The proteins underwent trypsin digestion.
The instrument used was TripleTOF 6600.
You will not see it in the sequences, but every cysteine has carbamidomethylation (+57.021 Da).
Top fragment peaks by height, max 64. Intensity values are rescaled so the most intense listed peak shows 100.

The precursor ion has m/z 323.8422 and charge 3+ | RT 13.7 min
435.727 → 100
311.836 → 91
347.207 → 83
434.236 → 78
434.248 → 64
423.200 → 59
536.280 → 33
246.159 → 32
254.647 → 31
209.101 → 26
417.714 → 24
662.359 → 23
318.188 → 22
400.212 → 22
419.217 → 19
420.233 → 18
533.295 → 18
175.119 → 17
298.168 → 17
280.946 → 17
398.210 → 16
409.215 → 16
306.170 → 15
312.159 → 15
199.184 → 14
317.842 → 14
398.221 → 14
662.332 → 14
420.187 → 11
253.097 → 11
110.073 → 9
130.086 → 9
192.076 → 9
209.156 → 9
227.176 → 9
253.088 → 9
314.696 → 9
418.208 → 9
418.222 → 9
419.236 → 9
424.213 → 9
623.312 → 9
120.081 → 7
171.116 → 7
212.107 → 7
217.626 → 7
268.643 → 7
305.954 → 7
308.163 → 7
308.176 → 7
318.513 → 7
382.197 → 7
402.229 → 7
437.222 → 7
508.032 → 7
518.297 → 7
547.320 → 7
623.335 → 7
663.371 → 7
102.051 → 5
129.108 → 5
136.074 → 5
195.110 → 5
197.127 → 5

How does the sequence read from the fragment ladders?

Neutral precursor mass: 968.505 Da, from m/z 323.8422 at charge 3+.

The y ladder begins at 19.018 (water plus a proton) and is read from the C-terminus:
y1 175.119: +156.101 = R
y2 246.159: +71.040 = A
y3 347.207: +101.048 = T
y4 434.236: +87.029 = S
y5 547.320: +113.084 = L/I
y6 662.359: +115.039 = D
Subtracting the last y ion from MH+: 307.15 = residues left unassigned

b series, reading in from the N-terminus, initial value a proton (1.007):
b2 171.116: +170.109 = a gap consistent with A + V, or G + L/I
b3 308.176: +137.060 = H
b4 423.200: +115.024 = D
b5 536.280: +113.080 = L/I
b6 623.312: +87.032 = S
Step from the final b ion to the whole peptide (MH+ - H2O): 328.19 = residues left unassigned

What the steps support is <gap 170.109>HDLSTAR; they leave the rest open. Leu and Ile weigh the same, so both are written L.

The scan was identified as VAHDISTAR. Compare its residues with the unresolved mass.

VA weighs 170.106, for the gap of 170.109.
Whole peptide: calculated 968.504 Da, measured 968.505.

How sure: 99%
Fragment ions: 110.073 = H immonium; 171.116 = b2; 175.119 = y1; 209.101 = y4-17^2+; 212.107 = b4^2+; 217.626 = y4^2+; 246.159 = y2; 253.097 = internal HD; 268.643 = b5^2+; 308.176 = b3; 312.159 = b6^2+; 317.842 = prec-18^3+; 347.207 = y3; 398.210 = b8^2+; 400.212 = y7^2+; 423.200 = b4; 434.236 = y4; 435.727 = y8^2+; 437.222 = internal AHDI; 536.280 = b5; 547.320 = y5; 623.312 = b6; 662.359 = y6; 663.371 = y6 iso1